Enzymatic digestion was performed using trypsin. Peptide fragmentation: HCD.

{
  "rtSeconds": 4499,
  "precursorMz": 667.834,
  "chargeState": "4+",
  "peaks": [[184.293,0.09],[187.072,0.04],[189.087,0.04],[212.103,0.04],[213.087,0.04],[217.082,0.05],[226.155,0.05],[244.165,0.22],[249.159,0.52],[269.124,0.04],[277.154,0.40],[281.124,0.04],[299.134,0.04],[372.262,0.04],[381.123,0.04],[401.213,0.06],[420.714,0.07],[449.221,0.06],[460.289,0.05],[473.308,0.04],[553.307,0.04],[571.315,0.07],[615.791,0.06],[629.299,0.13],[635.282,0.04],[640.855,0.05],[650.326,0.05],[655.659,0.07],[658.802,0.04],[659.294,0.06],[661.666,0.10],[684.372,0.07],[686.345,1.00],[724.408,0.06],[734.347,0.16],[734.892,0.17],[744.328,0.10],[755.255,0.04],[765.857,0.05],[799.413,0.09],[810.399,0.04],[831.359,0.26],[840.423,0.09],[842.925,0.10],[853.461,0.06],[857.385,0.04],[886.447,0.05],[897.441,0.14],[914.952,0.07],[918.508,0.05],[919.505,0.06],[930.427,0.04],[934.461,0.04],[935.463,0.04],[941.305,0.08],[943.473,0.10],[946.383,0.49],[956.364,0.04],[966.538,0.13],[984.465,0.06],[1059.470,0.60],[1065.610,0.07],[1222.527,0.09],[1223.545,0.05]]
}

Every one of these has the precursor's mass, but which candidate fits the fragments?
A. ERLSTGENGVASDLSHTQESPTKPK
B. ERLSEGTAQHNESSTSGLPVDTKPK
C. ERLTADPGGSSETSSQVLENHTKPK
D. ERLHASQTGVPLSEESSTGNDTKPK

Option C. Matched b and y ions stand at 4 for A, 3 for B, 23 for C and 3 for D.

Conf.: 99%
Fragment annotation:
ion	m/z
y2+ +PK	244.165
y3+ +K	372.262
y4+ +T	473.308
y6+ +NH	724.408
y7+ +E	853.461
y8+ +L	966.538
y9+ +V	1065.610
y11++ +SQ	640.855
y12++ +S	684.372
y13++ +T	734.892
y14++ +E	799.413
y15++ +S	842.925
y16++ +S	886.447
y17++ +G	914.952
y18++ +G	943.473
y19+++ +P	661.666
b5+	571.315
b6+ +D	686.345
b8+ +PG	840.423
b8++	420.714
b9+ +G	897.441
b9++	449.221
b10+ +S	984.465
y2-H2O+	226.155
y18-H2O++	934.461
b2-NH3+	269.124
b5-H2O+	553.307
b5-H2O++	277.154
internal-AD	187.072
internal-TS	189.087
internal-PGG	212.103
internal-DP	213.087
internal-SE	217.082
internal-PGGS	299.134